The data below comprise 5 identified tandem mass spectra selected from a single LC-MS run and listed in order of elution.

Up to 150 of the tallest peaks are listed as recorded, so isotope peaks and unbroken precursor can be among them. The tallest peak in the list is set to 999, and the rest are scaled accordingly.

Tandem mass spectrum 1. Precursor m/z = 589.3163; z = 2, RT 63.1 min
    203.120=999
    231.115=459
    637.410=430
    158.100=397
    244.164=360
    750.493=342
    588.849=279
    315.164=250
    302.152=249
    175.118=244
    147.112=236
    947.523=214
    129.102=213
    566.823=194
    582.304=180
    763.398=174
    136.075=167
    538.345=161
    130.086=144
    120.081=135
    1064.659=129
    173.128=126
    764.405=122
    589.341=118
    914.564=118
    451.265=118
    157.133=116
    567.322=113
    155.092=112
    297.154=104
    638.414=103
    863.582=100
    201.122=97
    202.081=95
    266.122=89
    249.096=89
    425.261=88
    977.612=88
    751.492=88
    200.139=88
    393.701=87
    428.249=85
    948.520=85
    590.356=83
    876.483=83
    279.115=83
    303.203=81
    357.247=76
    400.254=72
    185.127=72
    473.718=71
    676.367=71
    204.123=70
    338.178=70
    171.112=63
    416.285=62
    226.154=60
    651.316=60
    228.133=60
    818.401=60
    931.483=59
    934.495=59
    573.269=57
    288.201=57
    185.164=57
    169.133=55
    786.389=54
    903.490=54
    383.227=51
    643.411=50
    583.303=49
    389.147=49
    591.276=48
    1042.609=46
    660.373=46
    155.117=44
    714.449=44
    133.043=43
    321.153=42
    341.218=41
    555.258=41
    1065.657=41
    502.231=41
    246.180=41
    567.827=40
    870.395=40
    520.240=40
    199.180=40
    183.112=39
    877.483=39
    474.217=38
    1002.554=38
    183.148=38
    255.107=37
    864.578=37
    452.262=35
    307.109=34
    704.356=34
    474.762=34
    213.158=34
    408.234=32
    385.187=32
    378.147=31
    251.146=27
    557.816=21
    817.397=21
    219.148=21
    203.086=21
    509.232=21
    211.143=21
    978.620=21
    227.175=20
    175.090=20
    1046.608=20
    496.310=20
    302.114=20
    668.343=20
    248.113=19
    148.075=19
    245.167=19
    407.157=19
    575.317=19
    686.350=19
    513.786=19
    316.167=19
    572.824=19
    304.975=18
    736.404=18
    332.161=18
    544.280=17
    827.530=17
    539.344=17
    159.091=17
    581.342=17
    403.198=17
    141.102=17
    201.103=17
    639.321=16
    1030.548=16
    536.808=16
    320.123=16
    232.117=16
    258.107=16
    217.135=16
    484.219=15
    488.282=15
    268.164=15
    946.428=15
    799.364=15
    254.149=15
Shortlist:
* MVALSTSMLPK (99%)
Fragment ions:
147.112: y1
244.164: y2
357.247: y3
575.317: y5
676.367: y6
763.398: y7
876.483: y8
947.523: y9
231.115: b2
302.152: b3
129.102: y1-18
130.086: y1-17
226.154: y2-18
203.120: a2
332.161: internal SML
407.157: internal STSM
204.123: a2 isotope
232.117: b2 isotope
245.167: y2 isotope
764.405: y7 isotope
877.483: y8 isotope
948.520: y9 isotope
Another precursor seems to contribute: ISNLIVLHLR, charge 2, m/z 589.37; its peaks: y1 175.118, b2 201.122, y2 288.201, b3 315.164, y3 425.261, b4 428.249, y4 538.345, y5 637.410, y6 750.493, y7 863.582, y9 1064.659

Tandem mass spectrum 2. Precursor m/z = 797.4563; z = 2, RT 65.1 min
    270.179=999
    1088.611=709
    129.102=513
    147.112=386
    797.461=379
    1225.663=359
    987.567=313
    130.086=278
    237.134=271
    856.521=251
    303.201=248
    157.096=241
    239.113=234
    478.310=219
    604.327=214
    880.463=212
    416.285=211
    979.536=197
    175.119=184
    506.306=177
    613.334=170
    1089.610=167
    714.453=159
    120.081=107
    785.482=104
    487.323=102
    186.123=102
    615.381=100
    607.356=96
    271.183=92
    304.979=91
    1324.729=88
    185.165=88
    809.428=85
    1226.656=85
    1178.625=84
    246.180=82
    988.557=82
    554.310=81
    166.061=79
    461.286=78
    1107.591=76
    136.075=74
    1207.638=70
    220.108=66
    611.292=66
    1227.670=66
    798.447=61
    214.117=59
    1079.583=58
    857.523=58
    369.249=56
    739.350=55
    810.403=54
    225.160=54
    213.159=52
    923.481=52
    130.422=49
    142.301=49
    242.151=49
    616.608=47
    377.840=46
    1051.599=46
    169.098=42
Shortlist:
* GVIVHTMAAVQALGVK (99%)
Fragment ions:
147.112: y1
246.180: y2
303.201: y3
416.285: y4
487.323: y5
615.381: y6
714.453: y7
785.482: y8
856.521: y9
987.567: y10
1088.611: y11
1225.663: y12
613.334: y12^2
1324.729: y13
157.096: b2
270.179: b3
369.249: b4
506.306: b5
607.356: b6
809.428: b8
880.463: b9
979.536: b10
1107.591: b11
554.310: b11^2
1178.625: b12
130.086: y1-17
1207.638: y12-18
604.327: y12-18^2
129.102: a2
478.310: a5
797.461: prec^2
185.165: internal VI-28
213.159: internal VI
237.134: internal VH
239.113: internal HT
242.151: internal AAV
271.183: b3 isotope
857.523: y9 isotope
1089.610: y11 isotope
1226.656: y12 isotope
1227.670: y12 2nd isotope

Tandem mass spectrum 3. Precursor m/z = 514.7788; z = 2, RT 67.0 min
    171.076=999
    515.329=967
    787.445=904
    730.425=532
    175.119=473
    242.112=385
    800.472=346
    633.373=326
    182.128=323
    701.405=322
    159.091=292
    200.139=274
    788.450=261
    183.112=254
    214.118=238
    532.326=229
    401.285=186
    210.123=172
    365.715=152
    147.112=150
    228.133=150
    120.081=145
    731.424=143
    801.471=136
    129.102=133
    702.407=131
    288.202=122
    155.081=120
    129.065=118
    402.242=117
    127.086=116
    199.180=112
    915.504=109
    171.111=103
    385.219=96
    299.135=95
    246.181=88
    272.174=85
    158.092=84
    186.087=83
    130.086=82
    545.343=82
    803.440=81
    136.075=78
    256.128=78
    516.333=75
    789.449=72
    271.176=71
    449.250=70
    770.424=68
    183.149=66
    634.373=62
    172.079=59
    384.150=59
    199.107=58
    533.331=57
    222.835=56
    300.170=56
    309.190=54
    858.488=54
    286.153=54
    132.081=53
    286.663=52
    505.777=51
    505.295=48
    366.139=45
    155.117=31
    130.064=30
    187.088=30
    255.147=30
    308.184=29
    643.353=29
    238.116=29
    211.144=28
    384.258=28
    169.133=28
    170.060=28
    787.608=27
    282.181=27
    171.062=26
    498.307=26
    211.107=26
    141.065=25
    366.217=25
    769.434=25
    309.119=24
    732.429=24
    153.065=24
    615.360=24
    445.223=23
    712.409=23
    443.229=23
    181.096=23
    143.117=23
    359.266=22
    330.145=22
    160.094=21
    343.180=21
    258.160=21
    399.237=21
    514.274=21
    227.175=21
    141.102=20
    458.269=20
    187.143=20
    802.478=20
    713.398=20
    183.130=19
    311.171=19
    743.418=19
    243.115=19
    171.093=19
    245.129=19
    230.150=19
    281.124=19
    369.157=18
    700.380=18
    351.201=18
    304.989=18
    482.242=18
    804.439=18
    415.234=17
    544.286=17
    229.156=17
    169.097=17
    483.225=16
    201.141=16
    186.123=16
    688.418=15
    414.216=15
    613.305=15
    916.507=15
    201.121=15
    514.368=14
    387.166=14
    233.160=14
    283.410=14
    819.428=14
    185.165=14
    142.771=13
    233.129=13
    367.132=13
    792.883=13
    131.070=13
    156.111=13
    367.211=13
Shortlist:
* (ac)-AGAGPTMLLR (99%)
Fragment ions:
175.119: y1
288.202: y2
401.285: y3
532.326: y4
633.373: y5
730.425: y6
365.715: y6^2
787.445: y7
858.488: y8
915.504: y9
171.076: b2
242.112: b3
299.135: b4
158.092: y1-17
271.176: y2-17
384.258: y3-17
615.360: y5-18
308.184: y5-18^2
712.409: y6-18
713.398: y6-17
769.434: y7-18
770.424: y7-17
385.219: y7-18^2
449.250: y9-18^2
153.065: b2-18
281.124: b4-18
214.118: a3
505.777: prec-18^2
127.086: internal GP-28
129.065: internal GA
155.081: internal GP
171.111: internal PT-28
181.096: internal PT-18
186.087: internal GAG
199.107: internal PT
199.180: internal LL-28
227.175: internal LL
238.116: internal GPT-18
245.129: internal ML
256.128: internal GPT
330.145: internal PTM
387.166: internal GPTM
443.229: internal PTML
172.079: b2 isotope
243.115: b3 isotope
366.217: y6^2 isotope
533.331: y4 isotope
634.373: y5 isotope
731.424: y6 isotope
732.429: y6 2nd isotope
788.450: y7 isotope
789.449: y7 2nd isotope
916.507: y9 isotope

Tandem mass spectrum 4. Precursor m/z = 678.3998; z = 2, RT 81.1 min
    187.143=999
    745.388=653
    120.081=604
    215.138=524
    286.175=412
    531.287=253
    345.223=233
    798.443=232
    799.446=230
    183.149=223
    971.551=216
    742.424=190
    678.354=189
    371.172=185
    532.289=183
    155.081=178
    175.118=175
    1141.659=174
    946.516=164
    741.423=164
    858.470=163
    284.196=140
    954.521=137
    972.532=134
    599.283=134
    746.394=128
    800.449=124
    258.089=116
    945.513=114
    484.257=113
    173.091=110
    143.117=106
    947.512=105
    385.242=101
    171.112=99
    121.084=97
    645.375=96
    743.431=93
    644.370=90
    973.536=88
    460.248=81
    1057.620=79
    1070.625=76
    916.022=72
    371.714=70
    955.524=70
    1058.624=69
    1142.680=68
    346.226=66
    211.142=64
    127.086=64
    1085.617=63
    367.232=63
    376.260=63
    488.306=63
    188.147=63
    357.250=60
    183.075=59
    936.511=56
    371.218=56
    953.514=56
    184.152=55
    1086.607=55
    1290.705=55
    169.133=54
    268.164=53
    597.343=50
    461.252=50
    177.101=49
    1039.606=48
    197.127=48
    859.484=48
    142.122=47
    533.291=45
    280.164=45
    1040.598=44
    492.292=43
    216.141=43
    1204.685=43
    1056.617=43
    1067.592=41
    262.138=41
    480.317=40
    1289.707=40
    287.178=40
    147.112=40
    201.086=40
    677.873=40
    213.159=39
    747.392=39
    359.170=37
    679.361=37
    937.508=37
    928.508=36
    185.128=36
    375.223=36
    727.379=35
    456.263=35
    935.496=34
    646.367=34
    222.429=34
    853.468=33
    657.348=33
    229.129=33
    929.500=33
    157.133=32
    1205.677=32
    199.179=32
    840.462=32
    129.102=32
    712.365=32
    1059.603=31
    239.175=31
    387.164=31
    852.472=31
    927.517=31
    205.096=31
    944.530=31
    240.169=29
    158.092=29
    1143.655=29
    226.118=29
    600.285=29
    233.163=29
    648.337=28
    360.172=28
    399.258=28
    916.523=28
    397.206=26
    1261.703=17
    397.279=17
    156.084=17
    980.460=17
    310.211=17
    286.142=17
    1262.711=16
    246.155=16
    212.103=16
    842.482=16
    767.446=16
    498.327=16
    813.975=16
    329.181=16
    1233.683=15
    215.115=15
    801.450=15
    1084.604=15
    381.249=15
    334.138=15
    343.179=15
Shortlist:
* TIAVLLPC(cam)LLDK (99%)
Fragment ions:
147.112: y1
262.138: y2
375.223: y3
488.306: y4
648.337: y5
745.388: y6
858.470: y7
971.551: y8
1070.625: y9
1141.659: y10
215.138: b2
286.175: b3
385.242: b4
498.327: b5
129.102: y1-18
727.379: y6-18
840.462: y7-18
954.521: y8-17
197.127: b2-18
268.164: b3-18
367.232: b4-18
480.317: b5-18
187.143: a2
357.250: a4
284.196: internal IAV
371.172: internal LPC(cam)
397.279: internal IAVL
484.257: internal LLPC(cam)
599.283: internal PC(cam)LLD
188.147: a2 isotope
216.141: b2 isotope
287.178: b3 isotope
600.285: internal PC(cam)LLD isotope
746.394: y6 isotope
747.392: y6 2nd isotope
955.524: y8-17 isotope
Another precursor seems to contribute: EAGFLRPVTIFGPIADVAR, charge 3, m/z 677.04; its peaks: y1 175.118, b2 201.086, y2 246.155, y3 345.223, y4 460.248, y5 531.287, y6 644.370, y7 741.423, y8 798.443, y9 945.513, b10 1084.604

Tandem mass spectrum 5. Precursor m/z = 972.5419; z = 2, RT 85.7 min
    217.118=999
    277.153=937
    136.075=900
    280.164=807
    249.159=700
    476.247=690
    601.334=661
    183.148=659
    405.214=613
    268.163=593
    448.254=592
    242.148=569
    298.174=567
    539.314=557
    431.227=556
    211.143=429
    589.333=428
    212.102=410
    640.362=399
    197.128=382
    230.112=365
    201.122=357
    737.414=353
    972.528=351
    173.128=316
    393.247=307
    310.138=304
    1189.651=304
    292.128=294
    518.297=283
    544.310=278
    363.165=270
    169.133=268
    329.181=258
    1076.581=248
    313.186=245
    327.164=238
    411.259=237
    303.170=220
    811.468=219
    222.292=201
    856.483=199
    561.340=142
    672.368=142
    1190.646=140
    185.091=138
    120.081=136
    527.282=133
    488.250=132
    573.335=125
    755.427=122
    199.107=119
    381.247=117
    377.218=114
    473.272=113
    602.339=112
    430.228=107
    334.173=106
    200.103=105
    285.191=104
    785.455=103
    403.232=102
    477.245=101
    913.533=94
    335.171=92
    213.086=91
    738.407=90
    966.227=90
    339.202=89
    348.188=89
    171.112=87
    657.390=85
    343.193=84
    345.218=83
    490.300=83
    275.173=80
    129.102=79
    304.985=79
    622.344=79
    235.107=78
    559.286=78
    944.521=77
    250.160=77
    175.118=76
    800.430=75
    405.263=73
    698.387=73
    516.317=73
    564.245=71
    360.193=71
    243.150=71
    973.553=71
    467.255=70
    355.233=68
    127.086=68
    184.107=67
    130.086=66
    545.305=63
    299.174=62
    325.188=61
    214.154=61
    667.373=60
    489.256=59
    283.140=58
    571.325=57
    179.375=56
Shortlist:
* YLIGAAPVAYGLPISLQTP (90%)
Fragment ions:
217.118: y2
755.427: y7
277.153: b2
518.297: b5
589.333: b6
785.455: b8
856.483: b9
1076.581: b11
1189.651: b12
199.107: y2-18
327.164: y3-18
527.282: y5-18
640.362: y6-18
737.414: y7-18
738.407: y7-17
571.325: b6-18
249.159: a2
490.300: a5
561.340: a6
200.103: internal GAA
242.148: internal IGA
268.163: internal APV
280.164: internal PIS-18
292.128: internal AYG
298.174: internal PIS
313.186: internal IGAA
329.181: internal SLQ
334.173: internal VAY
339.202: internal AAPV
355.233: internal LIGA
381.247: internal GLPI
405.214: internal AYGL
411.259: internal LPIS
430.228: internal SLQT
431.227: internal PVAY
488.250: internal PVAYG
539.314: internal PISLQ
601.334: internal PVAYGL
136.075: imm Y
243.150: internal IGA isotope
250.160: a2 isotope
489.256: internal PVAYG isotope
602.339: internal PVAYGL isotope
1190.646: b12 isotope

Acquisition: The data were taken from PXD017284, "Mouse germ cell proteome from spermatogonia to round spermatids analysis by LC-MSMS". Species: Mus musculus. Experimental condition: material: male germ cells; fraction: fraction 5. The digestion used trypsin. Spectra were acquired by HCD fragmentation; the instrument was Q Exactive HF.